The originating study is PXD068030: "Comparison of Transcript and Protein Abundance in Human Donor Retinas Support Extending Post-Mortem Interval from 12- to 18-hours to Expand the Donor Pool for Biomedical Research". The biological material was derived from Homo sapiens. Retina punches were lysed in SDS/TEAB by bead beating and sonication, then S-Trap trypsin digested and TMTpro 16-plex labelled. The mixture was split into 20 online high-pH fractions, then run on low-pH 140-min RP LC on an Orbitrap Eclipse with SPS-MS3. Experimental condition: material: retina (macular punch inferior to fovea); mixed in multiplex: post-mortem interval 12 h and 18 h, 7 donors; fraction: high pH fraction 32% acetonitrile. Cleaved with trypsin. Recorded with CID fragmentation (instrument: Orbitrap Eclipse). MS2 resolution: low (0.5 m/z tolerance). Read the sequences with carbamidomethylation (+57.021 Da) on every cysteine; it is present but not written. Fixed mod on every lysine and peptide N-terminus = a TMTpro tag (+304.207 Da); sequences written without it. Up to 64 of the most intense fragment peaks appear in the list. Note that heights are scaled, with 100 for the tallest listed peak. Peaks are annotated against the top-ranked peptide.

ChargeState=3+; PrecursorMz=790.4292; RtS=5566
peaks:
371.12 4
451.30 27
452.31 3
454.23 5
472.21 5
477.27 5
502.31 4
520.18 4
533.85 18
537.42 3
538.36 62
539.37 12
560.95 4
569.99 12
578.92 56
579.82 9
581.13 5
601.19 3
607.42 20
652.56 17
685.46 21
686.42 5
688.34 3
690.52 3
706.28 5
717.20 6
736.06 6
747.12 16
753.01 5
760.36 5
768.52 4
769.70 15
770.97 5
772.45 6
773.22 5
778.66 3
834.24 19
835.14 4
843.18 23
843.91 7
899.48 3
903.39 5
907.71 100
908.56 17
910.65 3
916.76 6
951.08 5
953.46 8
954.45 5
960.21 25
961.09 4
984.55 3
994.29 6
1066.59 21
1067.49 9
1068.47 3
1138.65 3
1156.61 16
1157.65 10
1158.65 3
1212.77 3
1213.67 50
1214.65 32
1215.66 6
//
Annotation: 907.71: b12-H2O^2+, 538.36: y2, 578.92: y7^2+, 1213.67: b7, 1214.65: b7 isotope, 451.30: y1, 960.21: b13^2+, 843.18: b11^2+, 685.46: y3, 1066.59: b6, 607.42: b7^2+, 533.85: b6^2+, 652.56: y8^2+, 1156.61: y7, 539.37: y2 isotope, 569.99: y7-H2O^2+, 1157.65: y7 isotope, 1067.49: b6 isotope, 953.46: b5, 736.06: b9^2+, 686.42: y3 isotope, 954.45: b5 isotope, 768.52: y4-H2O, 452.31: y1 isotope, 899.48: y5, 1138.65: y7-H2O
Potential peptides:
1. IYQEDIFPCLTFSK (prob. 99%)
Modified residues: only the fixed ones | Molecular formula: C98[13C]14H171N19[15N]4O30S | Mass error: +1.0 ppm | Intensity explained: 72% | Cleavages seen: 7 of 13 | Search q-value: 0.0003 | From protein: Rab-3A-interacting protein (RAB3IP, Q96QF0) | Location: 340-353 | Taxon: Homo sapiens